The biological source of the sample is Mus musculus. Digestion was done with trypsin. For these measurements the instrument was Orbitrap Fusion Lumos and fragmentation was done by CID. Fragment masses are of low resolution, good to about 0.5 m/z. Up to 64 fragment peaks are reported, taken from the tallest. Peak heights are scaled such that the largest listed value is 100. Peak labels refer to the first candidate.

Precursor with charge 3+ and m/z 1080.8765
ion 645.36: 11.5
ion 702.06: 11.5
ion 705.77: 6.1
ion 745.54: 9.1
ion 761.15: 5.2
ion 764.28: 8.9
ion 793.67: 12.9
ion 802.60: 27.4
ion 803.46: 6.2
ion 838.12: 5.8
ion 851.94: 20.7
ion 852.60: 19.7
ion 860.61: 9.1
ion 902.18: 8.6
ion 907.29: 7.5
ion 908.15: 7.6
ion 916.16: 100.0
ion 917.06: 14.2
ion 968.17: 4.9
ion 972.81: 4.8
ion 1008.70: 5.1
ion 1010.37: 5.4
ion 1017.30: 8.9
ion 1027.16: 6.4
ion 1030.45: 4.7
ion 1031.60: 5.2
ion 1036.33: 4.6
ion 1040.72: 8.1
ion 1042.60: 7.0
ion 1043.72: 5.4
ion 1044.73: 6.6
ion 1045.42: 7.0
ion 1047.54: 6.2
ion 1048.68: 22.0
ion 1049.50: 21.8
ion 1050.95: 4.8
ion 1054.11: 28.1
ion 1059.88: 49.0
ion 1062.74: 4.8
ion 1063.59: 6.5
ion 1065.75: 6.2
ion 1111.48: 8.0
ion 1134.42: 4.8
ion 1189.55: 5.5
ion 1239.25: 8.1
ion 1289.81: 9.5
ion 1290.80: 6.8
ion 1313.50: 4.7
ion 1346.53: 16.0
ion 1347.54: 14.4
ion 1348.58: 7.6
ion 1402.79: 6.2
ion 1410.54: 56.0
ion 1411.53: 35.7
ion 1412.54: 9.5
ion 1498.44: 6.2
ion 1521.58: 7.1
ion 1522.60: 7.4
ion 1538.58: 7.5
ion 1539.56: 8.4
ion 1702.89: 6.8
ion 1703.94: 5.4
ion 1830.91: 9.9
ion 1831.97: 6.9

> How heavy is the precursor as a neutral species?
Using (m/z − 1.00728) × 3, the mass is 3239.608 Da.

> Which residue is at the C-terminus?
Arginine, written R.

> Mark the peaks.
702.06 (b10^2), 705.77 (y12^2), 745.54 (b11^2), 764.28 (y6), 802.60 (b12^2), 851.94 (b13^2), 916.16 (b14^2), 1010.37 (y8), 1045.42 (b7-18), 1063.59 (b7), 1065.75 (b17^2), 1111.48 (y9), 1189.55 (b19^2), 1239.25 (b20^2), 1289.81 (b21^2 or b9), 1313.50 (y11), 1346.53 (y24^2), 1402.79 (b10), 1410.54 (y12), 1411.53 (y12 isotope), 1498.44 (b24^2), 1521.58 (y13-17), 1522.60 (y13-17 isotope), 1538.58 (y13), 1539.56 (y13 isotope), 1702.89 (b13), 1703.94 (b13 isotope), 1830.91 (b14), 1831.97 (b14 isotope)

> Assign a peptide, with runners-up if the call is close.
(tmt)-YRIEQGSLILSNVQPSDTM(ox)VTQC(cam)EAR, very strong

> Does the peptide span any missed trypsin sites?
1, C-terminal to R2.

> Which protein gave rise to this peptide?
Neural cell adhesion molecule L1 (L1, Q9QYQ7), residues 381 to 406 (shared; other genes: 1).

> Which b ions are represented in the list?
b7, b10, b11, b12, b13, b14, b17, b19, b20 and b24.